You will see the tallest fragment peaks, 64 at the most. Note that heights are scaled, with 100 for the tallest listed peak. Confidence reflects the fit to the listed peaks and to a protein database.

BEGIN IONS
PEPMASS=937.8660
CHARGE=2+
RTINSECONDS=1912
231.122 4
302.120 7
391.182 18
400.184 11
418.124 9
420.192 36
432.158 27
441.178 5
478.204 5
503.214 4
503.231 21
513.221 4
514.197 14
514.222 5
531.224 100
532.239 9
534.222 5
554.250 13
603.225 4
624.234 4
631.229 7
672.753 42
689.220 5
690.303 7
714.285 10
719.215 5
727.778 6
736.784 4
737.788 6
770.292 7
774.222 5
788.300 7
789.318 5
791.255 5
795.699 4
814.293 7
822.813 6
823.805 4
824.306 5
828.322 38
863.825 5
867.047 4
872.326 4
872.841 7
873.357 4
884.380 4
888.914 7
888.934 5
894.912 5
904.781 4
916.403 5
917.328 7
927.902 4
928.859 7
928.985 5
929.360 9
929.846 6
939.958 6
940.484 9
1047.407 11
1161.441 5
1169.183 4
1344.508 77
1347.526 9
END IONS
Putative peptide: MVDGQPC(+57.02)C(+57.02)VNC(+57.02)YEDK
Assignment confidence: near certain, 99%
Modifications: carbamidomethylation on C7, carbamidomethylation on C8 and carbamidomethylation on C11
Molecular formula: C74H115N21O28S4
Theoretical neutral mass: 1873.7103 Da
Matched intensity: 64%
Bonds covered: 10 of 14
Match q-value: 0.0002
Cleavage: one end was not made by the enzyme
Stretches of unproven order: D3-G4, C8-V9, E13-K15
Ions assigned: 391.182 -> y3 | 400.184 -> internal VDGQ | 418.124 -> internal PC(+57.02)C(+57.02) | 503.231 -> a5 | 513.221 -> b5-H2O | 514.197 -> b5-NH3 | 531.224 -> b5 | 554.250 -> y4 | 624.234 -> y9^2 | 631.229 -> internal PC(+57.02)C(+57.02)VN | 672.753 -> y10^2 | 714.285 -> y5 | 727.778 -> y11-H2O^2 | 736.784 -> y11^2 | 770.292 -> b7-H2O | 788.300 -> b7 | 814.293 -> y13-NH3^2 | 822.813 -> y13^2 | 828.322 -> y6 | 863.825 -> y14-NH3^2 | 872.326 -> y14^2 | 928.859 -> precursor-H2O^2 | 929.360 -> precursor-NH3^2 | 1047.407 -> b9 | 1161.441 -> b10 | 1344.508 -> y10

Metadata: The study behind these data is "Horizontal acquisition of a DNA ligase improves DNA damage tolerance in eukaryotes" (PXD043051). The sample is from Adineta vaga. Protease for the digest: trypsin. Spectra from timsTOF Pro.